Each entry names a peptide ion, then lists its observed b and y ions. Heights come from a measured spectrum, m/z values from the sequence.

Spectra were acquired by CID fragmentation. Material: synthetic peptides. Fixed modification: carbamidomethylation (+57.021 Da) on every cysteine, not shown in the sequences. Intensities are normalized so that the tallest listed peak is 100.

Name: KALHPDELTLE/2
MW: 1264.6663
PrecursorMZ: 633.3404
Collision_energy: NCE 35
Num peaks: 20
261.145 8 y2
313.223 2 b3
362.192 2 y3
450.282 31 b4
452.748 4 b8++
475.276 1 y4
477.232 2 y8++
503.272 25 b9++
547.335 1 b5
559.814 100 b10++
569.293 5 y10++
604.319 3 y5
662.362 3 b6
791.405 6 b7
816.399 27 y7
904.489 14 b8
953.457 5 y8
1005.536 23 b9
1118.620 5 b10
1137.579 7 y10

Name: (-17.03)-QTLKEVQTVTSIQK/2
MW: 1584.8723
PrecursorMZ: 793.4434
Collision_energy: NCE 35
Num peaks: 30
275.171 9 y2
326.171 2 b3
388.255 7 y3
405.721 2 b7++
454.266 9 b4
456.245 3 b8++
475.287 23 y4
505.779 3 b9++
556.303 5 b10++
566.814 7 y10++
576.335 58 y5
583.309 45 b5
630.862 22 y11++
675.404 26 y6
682.377 40 b6
687.404 12 y12++
720.391 1 b13++
737.927 1 y13++
776.451 71 y7
810.436 11 b7
904.510 76 y8
911.483 8 b8
1003.578 100 y9
1010.552 14 b9
1111.599 7 b10
1132.621 83 y10
1198.631 5 b11
1260.716 3 y11
1311.715 6 b12
1439.774 9 b13

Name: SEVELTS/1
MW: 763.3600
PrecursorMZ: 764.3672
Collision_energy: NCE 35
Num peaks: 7
316.150 8 b3
320.182 1 y3
445.193 11 b4
449.224 3 y4
548.293 5 y5
558.277 55 b5
659.325 100 b6

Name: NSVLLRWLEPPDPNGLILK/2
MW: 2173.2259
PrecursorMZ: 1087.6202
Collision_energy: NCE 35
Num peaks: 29
373.281 1 y3
527.319 1 b5
604.843 1 b10++
683.420 3 b6
746.414 2 y13++
754.482 72 y7
759.409 2 b13++
824.464 2 y14++
844.941 3 b15++
869.509 4 y8
901.483 4 b16++
937.549 1 y16++
958.025 7 b17++
966.562 3 y9
982.583 12 b8
987.083 2 y17++
1014.568 7 b18++
1030.599 4 y18++
1063.615 69 y10
1111.626 95 b9
1192.657 2 y11
1208.679 2 b10
1305.741 2 y12
1420.758 100 b12
1491.821 3 y13
1517.811 2 b13
1631.854 2 b14
1801.960 2 b16
1915.044 2 b17

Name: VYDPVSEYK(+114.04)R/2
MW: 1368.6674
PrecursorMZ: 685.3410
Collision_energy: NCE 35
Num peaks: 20
263.139 8 b2
378.166 29 b3
398.701 2 y5++
417.257 17 y2
448.235 3 y6++
475.219 3 b4
496.762 100 y7++
554.275 88 y8++
574.287 14 b5
580.320 21 y3
635.807 14 y9++
661.319 4 b6
709.363 15 y4
790.362 8 b7
796.395 59 y5
895.463 7 y6
953.425 5 b8
992.516 85 y7
1107.543 31 y8
1195.563 5 b9

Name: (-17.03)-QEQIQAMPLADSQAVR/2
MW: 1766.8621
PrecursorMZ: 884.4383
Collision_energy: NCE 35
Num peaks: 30
345.224 2 y3
369.140 9 b3
473.283 2 y4
478.762 1 y9++
482.225 9 b4
544.282 1 y10++
560.315 3 y5
579.800 2 y11++
610.283 9 b5
643.830 4 y12++
675.342 11 y6
681.320 80 b6
700.372 6 y13++
746.379 8 y7
764.401 4 y14++
812.361 39 b7
828.922 3 y15++
859.463 3 y8
909.413 2 b8
956.516 100 y9
1022.498 3 b9
1087.556 23 y10
1093.535 6 b10
1158.594 12 y11
1208.562 1 b11
1286.652 7 y12
1295.594 2 b12
1423.652 1 b13
1494.689 3 b14
1593.758 11 b15

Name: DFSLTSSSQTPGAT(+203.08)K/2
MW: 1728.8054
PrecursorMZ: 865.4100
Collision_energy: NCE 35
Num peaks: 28
263.103 2 b2
350.135 4 b3
451.240 3 y2
463.219 5 b4
522.277 1 y3
564.266 23 b5
579.298 1 y4
634.304 8 y11++
651.298 10 b6
676.351 55 y5
690.846 3 y12++
734.362 26 y13++
738.330 16 b7
777.399 27 y6
807.896 7 y14++
825.362 11 b8
905.457 8 y7
953.421 21 b9
992.490 16 y8
1054.469 100 b10
1079.521 27 y9
1151.521 2 b11
1166.554 20 y10
1208.543 2 b12
1267.601 20 y11
1279.580 21 b13
1380.685 11 y12
1583.707 5 b14

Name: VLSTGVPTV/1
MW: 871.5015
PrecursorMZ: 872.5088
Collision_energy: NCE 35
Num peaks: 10
300.192 2 b3
316.187 18 y3
415.255 2 y4
458.261 8 b5
472.277 2 y5
557.329 100 b6
573.324 5 y6
654.382 2 b7
660.356 9 y7
755.430 8 b8

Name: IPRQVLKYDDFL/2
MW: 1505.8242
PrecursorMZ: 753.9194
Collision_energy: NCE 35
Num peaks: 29
279.170 6 y2
354.232 1 b6++
367.245 7 b3
394.197 13 y3
400.695 3 y6++
418.279 4 b7++
457.237 3 y7++
495.304 9 b4
499.811 12 b8++
506.771 3 y8++
509.224 5 y4
557.324 52 b9++
570.800 6 y9++
594.372 40 b5
614.838 100 b10++
648.851 20 y10++
672.288 25 y5
688.372 62 b11++
697.377 60 y11++
707.456 78 b6
800.383 31 y6
835.551 71 b7
913.467 22 y7
998.615 22 b8
1012.535 6 y8
1113.641 13 b9
1140.594 4 y9
1228.668 8 b10
1296.695 3 y10